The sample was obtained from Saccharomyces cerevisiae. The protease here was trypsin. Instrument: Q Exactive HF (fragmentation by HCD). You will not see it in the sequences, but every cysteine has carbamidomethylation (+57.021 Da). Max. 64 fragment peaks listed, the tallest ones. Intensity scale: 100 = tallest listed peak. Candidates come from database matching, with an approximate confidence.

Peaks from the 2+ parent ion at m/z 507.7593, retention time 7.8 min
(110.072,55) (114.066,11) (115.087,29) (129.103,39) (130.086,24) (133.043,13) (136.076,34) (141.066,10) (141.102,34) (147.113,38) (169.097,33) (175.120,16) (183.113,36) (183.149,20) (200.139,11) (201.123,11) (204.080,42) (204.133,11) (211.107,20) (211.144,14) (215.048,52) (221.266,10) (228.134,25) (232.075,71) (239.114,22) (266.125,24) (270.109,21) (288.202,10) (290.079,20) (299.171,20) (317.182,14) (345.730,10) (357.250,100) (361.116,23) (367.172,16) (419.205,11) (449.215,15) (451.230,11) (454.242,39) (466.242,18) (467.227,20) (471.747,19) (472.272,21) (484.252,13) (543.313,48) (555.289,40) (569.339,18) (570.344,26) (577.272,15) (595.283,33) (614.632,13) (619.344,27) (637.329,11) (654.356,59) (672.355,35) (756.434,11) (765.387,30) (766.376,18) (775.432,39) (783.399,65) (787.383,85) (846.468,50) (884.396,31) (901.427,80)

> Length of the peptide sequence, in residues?
9 residues.

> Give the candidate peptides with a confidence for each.
LNDEGEPIK (prob. 99%)

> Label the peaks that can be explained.
y_1-H2O = 129.103, y_1-NH3 = 130.086, y_1 = 147.113, a_2 = 200.139, b_2-NH3 = 211.107, b_2 = 228.134, y_3 = 357.250, y_5 = 543.313, y_6 = 672.355, y_7 = 787.383, y_8-NH3 = 884.396, y_8 = 901.427